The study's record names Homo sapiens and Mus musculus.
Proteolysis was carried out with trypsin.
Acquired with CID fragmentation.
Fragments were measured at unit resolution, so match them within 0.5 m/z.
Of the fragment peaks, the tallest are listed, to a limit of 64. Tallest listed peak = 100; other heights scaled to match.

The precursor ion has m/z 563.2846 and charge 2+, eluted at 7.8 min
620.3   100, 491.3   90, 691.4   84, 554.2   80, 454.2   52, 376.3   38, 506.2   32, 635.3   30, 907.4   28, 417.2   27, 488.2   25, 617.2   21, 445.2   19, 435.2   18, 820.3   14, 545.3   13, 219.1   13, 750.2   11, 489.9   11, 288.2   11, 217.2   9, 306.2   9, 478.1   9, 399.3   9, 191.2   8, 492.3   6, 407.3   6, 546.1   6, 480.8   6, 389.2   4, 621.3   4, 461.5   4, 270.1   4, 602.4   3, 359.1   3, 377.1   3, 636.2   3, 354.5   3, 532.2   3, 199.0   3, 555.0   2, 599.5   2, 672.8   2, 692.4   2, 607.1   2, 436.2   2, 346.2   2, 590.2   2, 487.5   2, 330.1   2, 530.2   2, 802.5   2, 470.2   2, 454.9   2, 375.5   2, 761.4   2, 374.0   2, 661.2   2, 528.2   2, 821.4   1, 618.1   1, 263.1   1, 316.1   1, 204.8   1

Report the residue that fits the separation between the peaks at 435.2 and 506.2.
Spacing 71.0 -> alanine (A), residue mass 71.0.

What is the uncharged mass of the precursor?
1124.555 Da, calculated as (m/z − 1.00728) × 2.

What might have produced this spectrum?
* FASEAEDK[TMT6plex] (confidence 99%)

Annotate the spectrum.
{"y1": 376.3, "y2": 491.3, "y3": 620.3, "y4": 691.4, "y4++": 346.2, "y5": 820.3, "y6": 907.4, "y6++": 454.2, "y7++": 489.9, "b2": 219.1, "b3": 306.2, "b4": 435.2, "b5": 506.2, "b6": 635.3, "b7": 750.2, "y3-H2O": 602.4, "y6-H2O++": 445.2, "b3-H2O": 288.2, "b4-H2O": 417.2, "b5-H2O": 488.2, "b6-H2O": 617.2, "a2": 191.2, "a4": 407.3, "p-H2O++": 554.2, "y1 isotope": 377.1, "b4 isotope": 436.2, "y2 isotope": 492.3, "b6-H2O isotope": 618.1, "y3 isotope": 621.3, "b6 isotope": 636.2, "y4 isotope": 692.4, "y5 isotope": 821.4}

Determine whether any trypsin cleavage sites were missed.
None were missed.

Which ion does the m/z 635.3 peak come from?
Ion b6 is the peak at m/z 635.3: the first 6 residues (FASEAE), charge 1+.